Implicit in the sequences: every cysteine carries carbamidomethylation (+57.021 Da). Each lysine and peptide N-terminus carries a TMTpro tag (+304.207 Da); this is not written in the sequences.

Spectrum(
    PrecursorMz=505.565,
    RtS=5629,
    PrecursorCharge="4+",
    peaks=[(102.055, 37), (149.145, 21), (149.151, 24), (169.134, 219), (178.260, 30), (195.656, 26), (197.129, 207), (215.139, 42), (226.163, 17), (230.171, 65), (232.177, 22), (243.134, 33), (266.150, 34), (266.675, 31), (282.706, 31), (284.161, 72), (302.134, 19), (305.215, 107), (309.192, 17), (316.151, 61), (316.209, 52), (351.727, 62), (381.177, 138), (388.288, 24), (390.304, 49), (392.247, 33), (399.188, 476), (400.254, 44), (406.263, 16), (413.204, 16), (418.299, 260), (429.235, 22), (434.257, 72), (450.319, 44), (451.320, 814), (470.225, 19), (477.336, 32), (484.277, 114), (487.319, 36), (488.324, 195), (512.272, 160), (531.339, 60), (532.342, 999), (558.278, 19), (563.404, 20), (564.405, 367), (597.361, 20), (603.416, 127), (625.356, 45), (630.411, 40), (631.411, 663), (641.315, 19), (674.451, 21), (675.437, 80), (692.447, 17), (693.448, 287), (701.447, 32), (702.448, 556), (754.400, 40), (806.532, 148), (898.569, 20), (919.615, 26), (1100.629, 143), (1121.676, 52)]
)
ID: LNVAPVSDIIEIK
Probability: 0.99
Modifications: only the fixed ones
Chemical formula: C80[13C]14H161N17[15N]4O26
Intensity explained: 82%
Cleavages seen: 10 of 12
Neutral mass: 2018.231 Da
Order not fixed by the main ion series: P5-V6, S7-D8
Peak identities:
102.055: E immonium
169.134: PV-CO internal
197.129: PV internal
215.139: IE-CO internal
226.163: y1(2+)
243.134: IE internal
266.150: PVS-H2O internal
282.706: y2(2+)
284.161: PVS internal
302.134: VSD internal
305.215: whole tag
316.151: SDI internal
390.304: a1
399.188: PVSD internal
418.299: b1
429.235: SDII internal
451.320: y1
512.272: PVSDI internal
532.342: b2
564.405: y2
603.416: a3
625.356: PVSDII internal
631.411: b3
674.451: a4
675.437: y3-H2O
693.448: y3
702.448: b4
806.532: y4
898.569: b6
919.615: y5
1100.629: b8
1121.676: y7

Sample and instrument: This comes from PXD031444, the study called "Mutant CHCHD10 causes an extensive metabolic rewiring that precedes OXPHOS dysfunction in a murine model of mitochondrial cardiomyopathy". The sample material stems from Mus musculus. The sample: material: heart. Digestion was done with trypsin. Acquired on Orbitrap Fusion Lumos with HCD.